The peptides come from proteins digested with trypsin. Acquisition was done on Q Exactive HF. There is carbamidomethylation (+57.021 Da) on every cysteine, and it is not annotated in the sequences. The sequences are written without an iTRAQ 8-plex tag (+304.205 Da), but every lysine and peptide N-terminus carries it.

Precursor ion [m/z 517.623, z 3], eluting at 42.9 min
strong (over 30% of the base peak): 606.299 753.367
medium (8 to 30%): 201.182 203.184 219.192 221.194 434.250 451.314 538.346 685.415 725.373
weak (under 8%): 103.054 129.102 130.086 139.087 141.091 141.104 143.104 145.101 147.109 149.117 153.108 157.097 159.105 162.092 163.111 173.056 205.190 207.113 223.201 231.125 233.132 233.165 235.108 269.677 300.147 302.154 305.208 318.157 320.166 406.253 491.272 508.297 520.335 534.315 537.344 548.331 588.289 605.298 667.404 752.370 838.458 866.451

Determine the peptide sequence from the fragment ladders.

Neutral precursor mass: 1549.847 Da, from m/z 517.623 at charge 3+.

The y-ion series, read from the C-terminus, with a start of 19.018 (water plus a proton):
y1 451.314: +432.296 = K(+304.21)
y2 538.346: +87.032 = S
y3 685.415: +147.069 = F
The whole peptide (MH+) lies 865.44 above the last y ion, matching unidentified residues

b ladder, starting at 1.007 for a proton, read from the N-terminus:
b1 434.250: +433.243 = E with the terminal +304.21
b2 491.272: +57.022 = G
b3 606.299: +115.027 = D
b4 753.367: +147.068 = F
b5 866.451: +113.084 = L/I
Step from the final b ion to the whole peptide (MH+ - H2O): 666.39 = unidentified residues

For the matched peptide, EGDFIFSK, the calculated mass is 1549.860 Da. The mass differences alone cannot distinguish L from I.

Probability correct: 99%
Fragment annotation:
  173.056 int(GD)
  207.113 int(FS-CO)
  235.108 int(FS)
  269.677 y2(2+)
  305.208 whole tag
  406.253 a1
  434.250 b1
  451.314 y1
  491.272 b2
  520.335 y2-H2O
  538.346 y2
  588.289 b3-H2O
  606.299 b3
  667.404 y3-H2O
  685.415 y3
  725.373 a4
  753.367 b4
  838.458 a5
  866.451 b5